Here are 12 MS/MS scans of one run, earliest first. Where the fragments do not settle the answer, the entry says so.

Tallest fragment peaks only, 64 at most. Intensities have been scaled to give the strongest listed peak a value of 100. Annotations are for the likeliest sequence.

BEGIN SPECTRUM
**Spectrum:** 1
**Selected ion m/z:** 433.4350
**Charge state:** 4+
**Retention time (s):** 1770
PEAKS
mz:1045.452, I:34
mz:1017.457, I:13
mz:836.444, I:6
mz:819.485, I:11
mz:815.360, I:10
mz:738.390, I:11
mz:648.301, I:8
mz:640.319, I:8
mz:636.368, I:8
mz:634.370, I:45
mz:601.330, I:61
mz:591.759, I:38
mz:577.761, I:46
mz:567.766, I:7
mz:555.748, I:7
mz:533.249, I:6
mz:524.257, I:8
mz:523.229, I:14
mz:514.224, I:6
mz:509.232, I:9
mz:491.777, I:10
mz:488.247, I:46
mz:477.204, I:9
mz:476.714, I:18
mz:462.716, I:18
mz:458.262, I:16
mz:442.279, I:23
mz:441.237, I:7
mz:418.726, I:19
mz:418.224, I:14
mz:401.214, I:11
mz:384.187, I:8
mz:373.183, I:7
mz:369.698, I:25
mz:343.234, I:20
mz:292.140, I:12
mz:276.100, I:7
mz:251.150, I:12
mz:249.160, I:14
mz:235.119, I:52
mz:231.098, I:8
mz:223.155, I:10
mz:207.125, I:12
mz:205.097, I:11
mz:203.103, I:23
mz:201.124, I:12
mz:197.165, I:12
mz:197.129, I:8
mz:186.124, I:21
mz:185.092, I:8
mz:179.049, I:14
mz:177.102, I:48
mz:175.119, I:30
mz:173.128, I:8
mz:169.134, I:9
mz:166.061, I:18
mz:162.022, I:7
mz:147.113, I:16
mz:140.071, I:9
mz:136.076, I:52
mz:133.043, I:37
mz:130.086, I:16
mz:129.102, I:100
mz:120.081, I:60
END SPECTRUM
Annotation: 179.05 [y1 +C[+57.0215]], 276.10 [y2 +P], 231.10 [b2 +TE], 524.26 [b4 +HR], 1045.45 [b8], 523.23 [b8++], 591.76 [b9++ +H], 648.30 [b10++ +L], 514.22 [b8-H2O++], 203.10 [a2], 1017.46 [a8], 133.04 [imm. C(cam)], 136.08 [imm. Y]
Peptide call: TEHRPC[+57.0215]TYHLC[+57.0215]PC[+57.0215], very likely

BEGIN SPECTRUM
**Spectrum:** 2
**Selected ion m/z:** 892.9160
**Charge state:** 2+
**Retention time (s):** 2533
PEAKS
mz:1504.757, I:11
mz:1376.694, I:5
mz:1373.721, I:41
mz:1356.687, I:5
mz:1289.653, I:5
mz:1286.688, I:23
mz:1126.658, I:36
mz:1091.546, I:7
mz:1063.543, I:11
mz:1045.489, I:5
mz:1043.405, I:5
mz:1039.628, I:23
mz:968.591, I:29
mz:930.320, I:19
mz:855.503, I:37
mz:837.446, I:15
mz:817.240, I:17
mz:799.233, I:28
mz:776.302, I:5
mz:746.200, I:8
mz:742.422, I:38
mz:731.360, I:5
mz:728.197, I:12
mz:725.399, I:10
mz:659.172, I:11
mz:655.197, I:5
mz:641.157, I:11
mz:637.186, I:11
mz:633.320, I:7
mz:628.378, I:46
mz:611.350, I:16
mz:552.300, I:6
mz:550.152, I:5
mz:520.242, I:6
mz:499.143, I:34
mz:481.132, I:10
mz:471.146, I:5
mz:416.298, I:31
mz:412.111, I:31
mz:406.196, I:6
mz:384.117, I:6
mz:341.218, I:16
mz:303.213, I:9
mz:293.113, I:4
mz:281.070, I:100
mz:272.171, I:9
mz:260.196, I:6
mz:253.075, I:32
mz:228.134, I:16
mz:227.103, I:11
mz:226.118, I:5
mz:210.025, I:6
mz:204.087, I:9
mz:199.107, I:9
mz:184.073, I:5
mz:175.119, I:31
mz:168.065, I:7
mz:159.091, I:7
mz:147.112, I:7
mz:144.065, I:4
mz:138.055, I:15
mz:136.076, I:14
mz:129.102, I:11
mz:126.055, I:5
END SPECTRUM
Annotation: 175.12 [y1 +R], 303.21 [y2 +K], 416.30 [y3 +L], 628.38 [y5 +PD], 742.42 [y6 +N], 855.50 [y7 +L], 968.59 [y8 +L], 1039.63 [y9 +A], 1126.66 [y10 +S], 1286.69 [y11 +C[+57.0215]], 1373.72 [y12 +S], 1504.76 [y13 +M], 281.07 [b2 +C[+39.9949]H], 412.11 [b3 +M], 499.14 [b4 +S], 659.17 [b5 +C[+57.0215]], 746.20 [b6 +S], 817.24 [b7 +A], 930.32 [b8 +L], 1043.41 [b9 +L], 611.35 [y5-NH3], 725.40 [y6-NH3], 1356.69 [y12-NH3], 481.13 [b4-H2O], 641.16 [b5-H2O], 728.20 [b6-H2O], 799.23 [b7-H2O], 253.08 [a2], 384.12 [a3], 471.15 [a4], 228.13 [int(LN)], 341.22 [int(LLN)]
Peptide call: C[+39.9949]HMSC[+57.0215]SALLNPDLKR, likely

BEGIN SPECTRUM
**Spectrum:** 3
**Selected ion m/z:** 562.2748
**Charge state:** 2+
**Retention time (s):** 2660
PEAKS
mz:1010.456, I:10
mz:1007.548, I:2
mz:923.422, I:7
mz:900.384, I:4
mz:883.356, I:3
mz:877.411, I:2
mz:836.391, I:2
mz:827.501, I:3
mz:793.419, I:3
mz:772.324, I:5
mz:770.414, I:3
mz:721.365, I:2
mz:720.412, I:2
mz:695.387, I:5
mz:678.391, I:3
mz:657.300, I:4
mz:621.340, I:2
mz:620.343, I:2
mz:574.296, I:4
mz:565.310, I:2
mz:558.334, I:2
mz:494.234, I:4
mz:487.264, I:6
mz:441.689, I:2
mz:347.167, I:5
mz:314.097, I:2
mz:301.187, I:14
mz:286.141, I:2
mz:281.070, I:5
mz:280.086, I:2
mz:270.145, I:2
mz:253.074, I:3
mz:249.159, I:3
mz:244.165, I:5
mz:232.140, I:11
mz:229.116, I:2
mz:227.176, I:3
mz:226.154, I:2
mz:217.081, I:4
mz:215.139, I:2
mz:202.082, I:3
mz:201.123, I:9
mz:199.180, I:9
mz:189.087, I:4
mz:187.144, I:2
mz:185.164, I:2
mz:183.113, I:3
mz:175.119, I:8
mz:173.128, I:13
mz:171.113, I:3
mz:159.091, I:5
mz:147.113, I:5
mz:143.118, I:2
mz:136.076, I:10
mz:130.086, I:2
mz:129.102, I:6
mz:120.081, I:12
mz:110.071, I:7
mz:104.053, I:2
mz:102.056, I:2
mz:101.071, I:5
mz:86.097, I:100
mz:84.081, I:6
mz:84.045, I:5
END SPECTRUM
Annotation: 147.11 [y1 +K], 244.17 [y2 +P], 301.19 [y3 +G], 487.26 [y4 +W], 574.30 [y5 +S], 721.37 [y6 +F], 836.39 [y7 +S[+27.9949]], 923.42 [y8 +S], 1010.46 [y9 +S], 201.12 [b2 +IS], 129.10 [y1-H2O], 130.09 [y1-NH3], 226.15 [y2-H2O], 183.11 [b2-H2O], 270.15 [b3-H2O], 173.13 [a2], 84.08 [imm. K-NH3], 86.10 [imm. L/I], 120.08 [imm. F], 159.09 [imm. W]
Peptide call: ISSS[+27.9949]FSWGPK, very likely

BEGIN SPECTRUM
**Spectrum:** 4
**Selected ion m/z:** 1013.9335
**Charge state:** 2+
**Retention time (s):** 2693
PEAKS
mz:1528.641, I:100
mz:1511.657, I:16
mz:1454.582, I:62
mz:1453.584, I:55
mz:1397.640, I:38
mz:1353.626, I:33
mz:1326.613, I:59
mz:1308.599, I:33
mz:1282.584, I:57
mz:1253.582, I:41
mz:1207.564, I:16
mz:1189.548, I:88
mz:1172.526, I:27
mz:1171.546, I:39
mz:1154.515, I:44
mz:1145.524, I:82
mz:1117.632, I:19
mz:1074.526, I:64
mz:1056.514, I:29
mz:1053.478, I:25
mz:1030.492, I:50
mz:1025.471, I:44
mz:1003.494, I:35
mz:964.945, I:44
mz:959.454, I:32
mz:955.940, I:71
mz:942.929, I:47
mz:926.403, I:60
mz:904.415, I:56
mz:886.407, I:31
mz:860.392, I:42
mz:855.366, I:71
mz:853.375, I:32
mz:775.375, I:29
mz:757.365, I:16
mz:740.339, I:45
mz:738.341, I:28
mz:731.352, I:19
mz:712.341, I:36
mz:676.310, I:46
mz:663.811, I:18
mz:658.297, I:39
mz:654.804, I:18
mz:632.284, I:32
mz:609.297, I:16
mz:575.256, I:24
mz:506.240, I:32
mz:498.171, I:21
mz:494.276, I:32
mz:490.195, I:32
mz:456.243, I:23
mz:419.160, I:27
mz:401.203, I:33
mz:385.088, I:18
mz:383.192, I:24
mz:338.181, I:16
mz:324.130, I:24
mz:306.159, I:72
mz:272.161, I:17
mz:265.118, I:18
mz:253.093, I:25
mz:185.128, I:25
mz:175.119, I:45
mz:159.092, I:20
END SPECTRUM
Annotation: 175.12 [y1 +R], 306.16 [y2 +M], 506.24 [y4 +AE], 185.13 [b2 +IA], 272.16 [b3 +S], 401.20 [b4 +E], 740.34 [b7 +MAH], 855.37 [b8 +D], 926.40 [b9 +A], 1025.47 [b10 +V], 1154.52 [b11 +E], 1253.58 [b12 +V], 575.26 [y5-H3PO4], 676.31 [y6-H3PO4], 775.38 [y7-H3PO4], 904.42 [y8-H3PO4], 1003.49 [y9-H3PO4], 1074.53 [y10-H3PO4], 1189.55 [y11-H3PO4], 1326.61 [y12-H3PO4], 663.81 [y12-H3PO4++], 1397.64 [y13-H3PO4], 383.19 [b4-H2O], 712.34 [a7], 964.95 [p-H3PO4++], 253.09 [int(HD)], 324.13 [int(AHD)], 419.16 [int(ASEM)]
Peptide call: IASEMAHDAVEVTS[+79.9663]AEMR, near certain

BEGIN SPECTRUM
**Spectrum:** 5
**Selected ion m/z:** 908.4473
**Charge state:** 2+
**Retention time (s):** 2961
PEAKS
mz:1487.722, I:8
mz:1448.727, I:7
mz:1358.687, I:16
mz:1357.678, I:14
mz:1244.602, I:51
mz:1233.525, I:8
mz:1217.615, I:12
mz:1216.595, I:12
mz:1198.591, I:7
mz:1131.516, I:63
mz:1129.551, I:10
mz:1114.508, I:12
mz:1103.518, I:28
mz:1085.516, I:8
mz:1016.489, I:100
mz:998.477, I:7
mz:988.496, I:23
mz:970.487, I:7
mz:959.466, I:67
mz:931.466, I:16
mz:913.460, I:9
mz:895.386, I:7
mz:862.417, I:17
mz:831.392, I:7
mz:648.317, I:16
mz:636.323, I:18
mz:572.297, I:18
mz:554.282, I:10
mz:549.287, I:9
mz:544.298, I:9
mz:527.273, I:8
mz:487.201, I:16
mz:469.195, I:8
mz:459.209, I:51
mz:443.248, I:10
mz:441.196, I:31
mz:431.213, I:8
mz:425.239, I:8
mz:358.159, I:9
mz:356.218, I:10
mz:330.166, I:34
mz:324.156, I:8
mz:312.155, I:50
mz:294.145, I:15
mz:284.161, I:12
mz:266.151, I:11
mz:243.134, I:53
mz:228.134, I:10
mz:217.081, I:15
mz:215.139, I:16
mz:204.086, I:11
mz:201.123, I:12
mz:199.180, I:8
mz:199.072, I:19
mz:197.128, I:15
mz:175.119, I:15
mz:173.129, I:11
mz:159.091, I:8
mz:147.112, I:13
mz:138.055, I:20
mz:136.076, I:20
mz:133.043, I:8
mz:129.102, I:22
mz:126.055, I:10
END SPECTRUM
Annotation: 147.11 [y1 +K], 549.29 [y5], 636.32 [y6 +S], 862.42 [y8 +PE], 959.47 [y9 +P], 1016.49 [y10 +G], 1131.52 [y11 +D], 1244.60 [y12 +I], 1357.68 [y13 +I], 217.08 [b2 +ES], 330.17 [b3 +L], 459.21 [b4 +E], 572.30 [b5 +I], 129.10 [y1-H2O], 998.48 [y10-H2O], 199.07 [b2-H2O], 312.16 [b3-H2O], 441.20 [b4-H2O], 554.28 [b5-H2O], 431.21 [a4], 544.30 [a5], 173.13 [int(SL-CO)], 201.12 [int(SL)], 215.14 [int(LE-CO)], 243.13 [int(LE)], 324.16 [int(PPE)], 356.22 [int(LEI)], 443.25 [int(SLEI)], 1358.69 [y13 M+1]
Peptide call: ESLEIIDGPPESSS[+27.9949]SLK, long shot; or ESLEIIDGPPESS[+27.9949]SSLK, long shot; or ESLEIIDGPPESSSS[+27.9949]LK, long shot

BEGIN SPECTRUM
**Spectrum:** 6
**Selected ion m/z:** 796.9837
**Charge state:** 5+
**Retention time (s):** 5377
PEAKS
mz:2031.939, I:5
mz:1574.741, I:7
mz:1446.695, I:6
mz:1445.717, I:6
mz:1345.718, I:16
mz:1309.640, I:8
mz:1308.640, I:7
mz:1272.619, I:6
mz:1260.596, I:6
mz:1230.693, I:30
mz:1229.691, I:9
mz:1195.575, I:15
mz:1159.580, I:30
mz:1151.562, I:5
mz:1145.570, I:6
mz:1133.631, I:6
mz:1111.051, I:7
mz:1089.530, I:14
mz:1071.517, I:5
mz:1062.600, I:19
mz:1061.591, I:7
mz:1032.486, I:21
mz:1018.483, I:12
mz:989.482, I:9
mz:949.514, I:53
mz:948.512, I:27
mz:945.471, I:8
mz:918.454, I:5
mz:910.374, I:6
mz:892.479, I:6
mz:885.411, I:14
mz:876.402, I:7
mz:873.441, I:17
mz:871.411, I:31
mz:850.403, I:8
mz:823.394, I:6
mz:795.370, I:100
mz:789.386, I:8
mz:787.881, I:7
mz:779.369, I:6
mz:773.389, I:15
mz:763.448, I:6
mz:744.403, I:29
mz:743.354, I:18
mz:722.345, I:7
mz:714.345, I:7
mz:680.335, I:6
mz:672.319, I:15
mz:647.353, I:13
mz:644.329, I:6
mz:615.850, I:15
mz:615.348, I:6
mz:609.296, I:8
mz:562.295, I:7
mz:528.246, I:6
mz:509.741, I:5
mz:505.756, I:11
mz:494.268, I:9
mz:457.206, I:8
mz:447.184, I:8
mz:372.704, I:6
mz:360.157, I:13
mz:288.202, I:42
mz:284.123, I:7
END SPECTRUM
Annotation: 288.20 [y2 +IR], 647.35 [y5 +PFD], 744.40 [y6 +P], 372.70 [y6++], 945.47 [y8 +SN], 1195.58 [y10 +YS], 1308.64 [y11 +I], 1445.72 [y12 +H], 1111.05 [y19++], 1159.58 [y20++ +P], 773.39 [y20+++], 1272.62 [y22++ +PE], 672.32 [b6], 743.35 [b7 +A], 871.41 [b8 +Q], 1018.48 [b9 +F], 509.74 [b9++], 1089.53 [b10 +A], 714.35 [y12-H2O++], 1071.52 [b10-H2O], 360.16 [int(PFD)], 457.21 [int(PPFD)], 1309.64 [y11 M+1]
Peptide call: KEIDDAAQFAMTDPEPPLEELGHHIYSSNPPFDIR with an M+1 precursor, very likely

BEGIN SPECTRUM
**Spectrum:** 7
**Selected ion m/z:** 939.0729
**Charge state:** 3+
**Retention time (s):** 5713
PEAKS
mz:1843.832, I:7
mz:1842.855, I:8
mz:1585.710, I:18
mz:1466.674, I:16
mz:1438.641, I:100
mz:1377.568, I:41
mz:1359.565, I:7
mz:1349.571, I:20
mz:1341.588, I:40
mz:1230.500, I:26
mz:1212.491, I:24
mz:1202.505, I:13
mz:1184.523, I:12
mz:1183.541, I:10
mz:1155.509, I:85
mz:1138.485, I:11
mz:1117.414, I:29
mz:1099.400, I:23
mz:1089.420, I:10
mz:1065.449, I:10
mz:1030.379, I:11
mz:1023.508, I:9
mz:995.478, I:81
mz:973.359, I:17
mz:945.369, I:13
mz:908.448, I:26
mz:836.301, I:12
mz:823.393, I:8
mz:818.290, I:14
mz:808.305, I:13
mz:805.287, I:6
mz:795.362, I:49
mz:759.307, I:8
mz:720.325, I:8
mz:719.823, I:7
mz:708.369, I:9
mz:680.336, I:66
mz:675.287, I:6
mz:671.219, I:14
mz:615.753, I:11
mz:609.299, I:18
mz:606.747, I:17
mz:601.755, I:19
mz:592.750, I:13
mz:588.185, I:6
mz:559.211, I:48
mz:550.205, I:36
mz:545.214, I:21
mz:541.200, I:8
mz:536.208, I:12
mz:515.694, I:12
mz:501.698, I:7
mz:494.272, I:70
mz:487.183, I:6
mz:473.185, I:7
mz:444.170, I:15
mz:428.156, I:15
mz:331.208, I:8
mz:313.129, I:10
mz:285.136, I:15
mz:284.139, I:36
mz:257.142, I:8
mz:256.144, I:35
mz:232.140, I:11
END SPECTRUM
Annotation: 232.14 [y2 +GR], 331.21 [y3 +V], 494.27 [y4 +Y], 609.30 [y5 +D], 680.34 [y6 +A], 795.36 [y7 +D], 908.45 [y8 +L], 995.48 [y9 +S], 1155.51 [y10 +C[+57.0215]], 1341.59 [y11 +W], 1438.64 [y12 +P], 719.82 [y12++], 1585.71 [y13 +F], 1842.86 [y16 +GSI], 313.13 [b2 +[+27.9949]-HF], 428.16 [b3 +D], 588.19 [b4 +C[+57.0215]], 836.30 [b6 +TF], 973.36 [b7 +H], 487.18 [b7++], 1030.38 [b8 +G], 515.69 [b8++], 1117.41 [b9 +S], 559.21 [b9++], 1230.50 [b10 +I], 615.75 [b10++], 1377.57 [b11 +F], 1138.49 [y10-NH3], 671.22 [b5-H2O], 818.29 [b6-H2O], 1099.40 [b9-H2O], 550.21 [b9-H2O++], 1212.49 [b10-H2O], 606.75 [b10-H2O++], 1359.57 [b11-H2O], 285.14 [a2], 808.31 [a6], 945.37 [a7], 1089.42 [a9], 1202.51 [a10], 1349.57 [a11], 256.14 [int(PW-CO)], 284.14 [int(PW)], 444.17 [int(PWC[+57.0215])], 759.31 [int(PWC[+57.0215]SLD)], 720.33 [y12++ M+1]
Peptide call: [+27.9949]-HFDC[+57.0215]TFHGSIFPWC[+57.0215]SLDADYVGR, likely

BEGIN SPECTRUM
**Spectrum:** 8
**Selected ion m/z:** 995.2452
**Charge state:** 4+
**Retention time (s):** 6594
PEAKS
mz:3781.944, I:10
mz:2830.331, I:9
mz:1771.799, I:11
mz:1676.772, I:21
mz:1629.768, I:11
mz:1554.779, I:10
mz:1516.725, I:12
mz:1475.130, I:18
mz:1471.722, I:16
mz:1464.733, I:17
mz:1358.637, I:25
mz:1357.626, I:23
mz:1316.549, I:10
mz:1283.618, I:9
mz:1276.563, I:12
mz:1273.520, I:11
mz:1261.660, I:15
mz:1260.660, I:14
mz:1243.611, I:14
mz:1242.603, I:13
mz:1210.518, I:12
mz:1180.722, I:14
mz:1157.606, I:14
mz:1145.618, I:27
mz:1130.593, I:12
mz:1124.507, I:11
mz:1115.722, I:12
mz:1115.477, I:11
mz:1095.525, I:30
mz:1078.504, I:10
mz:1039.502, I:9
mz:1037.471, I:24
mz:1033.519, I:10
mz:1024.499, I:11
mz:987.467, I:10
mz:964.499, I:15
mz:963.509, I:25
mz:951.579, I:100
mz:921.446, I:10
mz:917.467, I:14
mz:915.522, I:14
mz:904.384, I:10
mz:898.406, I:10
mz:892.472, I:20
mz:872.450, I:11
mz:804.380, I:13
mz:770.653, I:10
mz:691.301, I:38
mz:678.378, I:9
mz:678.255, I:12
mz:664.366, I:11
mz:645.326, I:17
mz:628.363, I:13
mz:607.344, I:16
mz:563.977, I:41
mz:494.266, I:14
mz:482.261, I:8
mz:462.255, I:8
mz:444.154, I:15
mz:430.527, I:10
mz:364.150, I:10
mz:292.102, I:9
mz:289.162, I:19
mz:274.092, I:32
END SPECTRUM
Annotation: 628.36 [y5], 951.58 [y8 +PIL], 1180.72 [y10 +TK], 364.15 [b3 +TFD], 1037.47 [b8], 1124.51 [b9 +S], 645.33 [b16+++], 1024.50 [b17++ +N]
Peptide call: TFDFEHFLSKPEQLTLNMEDDEETKPILGWIPR with an M+2 precursor, very likely

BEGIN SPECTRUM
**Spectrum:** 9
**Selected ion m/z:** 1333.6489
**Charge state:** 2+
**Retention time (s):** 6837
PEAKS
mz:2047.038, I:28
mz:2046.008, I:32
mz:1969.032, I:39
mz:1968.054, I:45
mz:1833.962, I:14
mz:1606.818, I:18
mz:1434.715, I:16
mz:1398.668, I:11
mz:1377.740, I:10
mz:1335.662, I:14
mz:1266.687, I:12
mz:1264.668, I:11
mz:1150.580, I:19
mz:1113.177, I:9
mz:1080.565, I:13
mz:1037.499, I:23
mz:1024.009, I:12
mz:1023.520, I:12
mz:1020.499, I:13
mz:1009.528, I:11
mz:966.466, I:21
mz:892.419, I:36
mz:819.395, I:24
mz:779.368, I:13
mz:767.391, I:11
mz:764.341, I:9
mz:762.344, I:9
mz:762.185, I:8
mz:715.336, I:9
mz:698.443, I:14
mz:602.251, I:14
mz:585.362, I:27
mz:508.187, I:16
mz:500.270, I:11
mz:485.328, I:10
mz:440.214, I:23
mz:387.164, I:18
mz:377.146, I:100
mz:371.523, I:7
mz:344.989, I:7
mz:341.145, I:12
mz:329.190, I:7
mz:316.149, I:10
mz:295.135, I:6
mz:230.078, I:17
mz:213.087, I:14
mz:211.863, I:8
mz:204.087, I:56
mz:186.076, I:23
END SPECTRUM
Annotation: 819.40 [y7], 966.47 [y8 +F], 1037.50 [y9 +A], 1150.58 [y10 +L], 1377.74 [y12 +NL], 1606.82 [y14 +TQ], 1833.96 [y17 +GAV], 2046.01 [y19 +PN[+0.9840]], 1023.52 [y19++], 230.08 [b2 +ND], 377.15 [b3 +F], 508.19 [b4 +M], 1020.50 [y9-NH3], 341.15 [int(PN[+0.9840]GA)], 440.21 [int(PN[+0.9840]GAV)]
Peptide call: NDFMLPN[+0.9840]GAVTQNLLAFGNSWEVK, very likely

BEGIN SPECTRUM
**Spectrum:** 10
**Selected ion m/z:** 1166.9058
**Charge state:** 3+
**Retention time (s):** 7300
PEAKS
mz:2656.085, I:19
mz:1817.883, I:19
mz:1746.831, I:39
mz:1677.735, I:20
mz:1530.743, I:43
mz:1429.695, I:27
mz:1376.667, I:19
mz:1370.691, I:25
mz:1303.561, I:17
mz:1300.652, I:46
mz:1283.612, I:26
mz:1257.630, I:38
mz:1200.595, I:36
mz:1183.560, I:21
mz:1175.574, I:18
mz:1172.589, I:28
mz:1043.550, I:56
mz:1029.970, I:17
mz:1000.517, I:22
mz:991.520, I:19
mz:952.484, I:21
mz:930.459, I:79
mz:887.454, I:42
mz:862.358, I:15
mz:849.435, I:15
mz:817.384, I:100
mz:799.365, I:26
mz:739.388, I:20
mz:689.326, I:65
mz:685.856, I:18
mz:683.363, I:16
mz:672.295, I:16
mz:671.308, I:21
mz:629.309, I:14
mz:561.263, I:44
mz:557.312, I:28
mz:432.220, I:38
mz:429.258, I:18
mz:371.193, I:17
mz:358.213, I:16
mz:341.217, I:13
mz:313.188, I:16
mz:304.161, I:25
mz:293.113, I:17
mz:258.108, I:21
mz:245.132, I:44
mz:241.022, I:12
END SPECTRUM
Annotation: 304.16 [y2 +ER], 432.22 [y3 +Q], 561.26 [y4 +E], 689.33 [y5 +Q], 817.38 [y6 +Q], 930.46 [y7 +L], 1043.55 [y8 +L], 1172.59 [y9 +E], 1300.65 [y10 +Q], 1429.70 [y11 +E], 1530.74 [y12 +T], 1746.83 [y14 +SE], 1817.88 [y15 +A], 245.13 [b2 +MI], 358.21 [b3 +I], 429.26 [b4 +A], 557.31 [b5 +Q], 671.31 [y5-H2O], 672.30 [y5-NH3], 799.37 [y6-H2O], 1283.61 [y10-NH3], 258.11 [int(QE)], 293.11 [int(YE)], 313.19 [int(IAQ)], 371.19 [int(LQE)]
Peptide call: MIIAQM[+15.9949]QALQELYEASETEQELLQQEQER with an M+3 precursor, very likely

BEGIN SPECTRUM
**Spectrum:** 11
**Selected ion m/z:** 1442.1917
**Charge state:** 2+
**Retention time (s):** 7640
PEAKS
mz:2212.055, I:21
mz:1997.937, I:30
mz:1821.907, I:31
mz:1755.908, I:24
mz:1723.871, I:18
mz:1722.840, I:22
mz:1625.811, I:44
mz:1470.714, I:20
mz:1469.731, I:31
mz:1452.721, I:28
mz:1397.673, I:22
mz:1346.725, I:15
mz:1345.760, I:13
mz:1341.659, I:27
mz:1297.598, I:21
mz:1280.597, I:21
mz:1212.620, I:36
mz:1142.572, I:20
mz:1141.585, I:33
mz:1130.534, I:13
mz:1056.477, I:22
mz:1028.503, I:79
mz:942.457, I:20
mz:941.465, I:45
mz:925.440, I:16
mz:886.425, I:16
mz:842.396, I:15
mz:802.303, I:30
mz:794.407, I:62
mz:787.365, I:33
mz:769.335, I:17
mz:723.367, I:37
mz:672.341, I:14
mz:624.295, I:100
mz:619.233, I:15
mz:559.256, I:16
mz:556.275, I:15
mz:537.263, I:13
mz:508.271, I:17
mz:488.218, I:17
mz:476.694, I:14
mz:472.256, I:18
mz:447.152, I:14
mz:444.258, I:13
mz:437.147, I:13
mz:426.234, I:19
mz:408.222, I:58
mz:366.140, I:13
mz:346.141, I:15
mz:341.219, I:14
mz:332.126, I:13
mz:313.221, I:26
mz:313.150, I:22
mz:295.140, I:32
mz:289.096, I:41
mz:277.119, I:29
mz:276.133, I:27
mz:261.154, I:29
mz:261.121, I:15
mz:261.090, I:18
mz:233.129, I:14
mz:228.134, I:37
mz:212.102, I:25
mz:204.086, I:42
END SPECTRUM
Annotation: 261.15 [y2 +NK], 408.22 [y3 +F], 537.26 [y4 +E], 624.30 [y5 +S], 723.37 [y6 +V], 794.41 [y7 +A], 941.47 [y8 +F], 1028.50 [y9 +S], 1141.59 [y10 +L], 1212.62 [y11 +A], 1341.66 [y12 +E], 1469.73 [y13 +Q], 1625.81 [y15 +GV], 942.46 [y17++ +EE], 1997.94 [y18 +N], 2212.06 [y20 +DV], 228.13 [b3 +LGG], 341.22 [b4 +L], 472.26 [b5 +M], 672.34 [b7 +EA], 787.37 [b8 +D], 886.43 [b9 +V], 1452.72 [y13-NH3], 313.22 [a4], 261.09 [int(ME)], 277.12 [int(EF)], 332.13 [int(MEA)], 447.15 [int(MEAD)]
Peptide call: LGGLMEADVNEEGVQEALSFAVSEFNK, near certain

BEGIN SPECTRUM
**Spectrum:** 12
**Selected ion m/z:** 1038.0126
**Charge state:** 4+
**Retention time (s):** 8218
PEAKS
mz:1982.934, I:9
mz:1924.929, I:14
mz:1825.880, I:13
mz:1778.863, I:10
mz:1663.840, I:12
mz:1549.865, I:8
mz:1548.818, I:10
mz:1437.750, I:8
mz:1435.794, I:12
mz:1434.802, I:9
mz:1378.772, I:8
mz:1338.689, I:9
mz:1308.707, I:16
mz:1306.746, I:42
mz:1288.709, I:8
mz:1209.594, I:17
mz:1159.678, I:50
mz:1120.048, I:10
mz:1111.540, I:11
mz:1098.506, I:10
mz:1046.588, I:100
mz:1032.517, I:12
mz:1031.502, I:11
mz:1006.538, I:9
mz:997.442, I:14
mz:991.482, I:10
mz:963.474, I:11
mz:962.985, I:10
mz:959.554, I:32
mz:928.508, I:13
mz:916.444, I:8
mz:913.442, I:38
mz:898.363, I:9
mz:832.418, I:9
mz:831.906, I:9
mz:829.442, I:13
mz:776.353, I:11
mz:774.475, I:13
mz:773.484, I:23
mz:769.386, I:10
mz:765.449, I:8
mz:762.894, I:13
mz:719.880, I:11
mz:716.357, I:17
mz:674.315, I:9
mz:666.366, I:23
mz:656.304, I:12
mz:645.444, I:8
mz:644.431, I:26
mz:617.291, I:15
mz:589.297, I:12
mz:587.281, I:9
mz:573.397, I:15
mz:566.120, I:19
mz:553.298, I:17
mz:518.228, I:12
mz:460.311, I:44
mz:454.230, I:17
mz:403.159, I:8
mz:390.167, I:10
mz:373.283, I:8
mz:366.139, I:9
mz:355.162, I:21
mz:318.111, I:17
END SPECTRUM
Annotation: 373.28 [y3 +LIK], 460.31 [y4 +S], 573.40 [y5 +L], 644.43 [y6 +A], 773.48 [y7 +E], 959.55 [y8 +W], 1046.59 [y9 +S], 1159.68 [y10 +I], 1306.75 [y11 +F], 1434.80 [y13 +GA], 1548.82 [y15 +GG], 1663.84 [y16 +D], 1778.86 [y17 +D], 390.17 [b3 +YPE], 518.23 [b4 +Q], 617.29 [b5 +V], 716.36 [b6 +V], 829.44 [b7 +L], 928.51 [b8 +V], 1437.75 [b13], 762.89 [b14++ +S], 1825.88 [b16 +WD], 913.44 [b16++], 1924.93 [b17 +V], 962.99 [b17++], 991.48 [b18++ +G], 1288.71 [y11-H2O], 589.30 [a5], 318.11 [int(AMD)], 355.16 [int(PEQ)], 403.16 [int(SWE)], 454.23 [int(PEQV)], 553.30 [int(PEQVV)], 1435.79 [y13 M+1]
Peptide call: YPEQVVLVSGHLDSWDVGQGAMDDGGGAFISWEALSLIK with an M+2 precursor, near certain

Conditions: Species sampled: Ovis aries. The sample: strain: hair sheep. The protein sample was treated with trypsin for digestion. Data acquired on Q Exactive Plus.